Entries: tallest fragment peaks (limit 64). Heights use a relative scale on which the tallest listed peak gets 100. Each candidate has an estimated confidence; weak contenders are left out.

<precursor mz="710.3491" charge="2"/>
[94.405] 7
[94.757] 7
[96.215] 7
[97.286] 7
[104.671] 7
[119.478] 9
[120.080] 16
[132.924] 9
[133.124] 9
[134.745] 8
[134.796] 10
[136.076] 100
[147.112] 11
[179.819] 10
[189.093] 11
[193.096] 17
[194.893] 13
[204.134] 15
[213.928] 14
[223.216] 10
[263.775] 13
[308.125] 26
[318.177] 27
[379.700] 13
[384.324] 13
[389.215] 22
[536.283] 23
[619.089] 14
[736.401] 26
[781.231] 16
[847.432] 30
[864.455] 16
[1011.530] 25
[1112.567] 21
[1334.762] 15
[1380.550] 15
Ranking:
1. SGYTFQSLFANGK: 0.99
Elemental formula: C65H94N16O20
Monoisotopic mass: 1418.6830 Da
Precursor error: +0.4 ppm
Backbone bonds with an ion: 9 of 12
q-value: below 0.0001
Observed mass: 1418.684 Da
Order taken from the database: S1-Y3, S7-L8
Peak identities: y1 at 147.112, y2 at 204.134, y3 at 318.177, y4 at 389.215, y5 at 536.283, y7 at 736.401, y8 at 864.455, y9 at 1011.530, y10 at 1112.567, b3 at 308.125, y8-NH3 at 847.432, immonium F at 120.080, immonium Y at 136.076

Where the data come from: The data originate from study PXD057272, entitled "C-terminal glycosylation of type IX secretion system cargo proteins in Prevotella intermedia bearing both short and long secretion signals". The sample derives from Prevotella intermedia ATCC 25611 = DSM 20706. Conditions of this sample: strain: ATCC 25611; medium: brain-heart infusion and tryptic soy broth with hemin, vitamin K and cysteine; time: 24 h growth. Cleavage enzyme: trypsin. Tandem mass spectra were obtained on Orbitrap Fusion Lumos.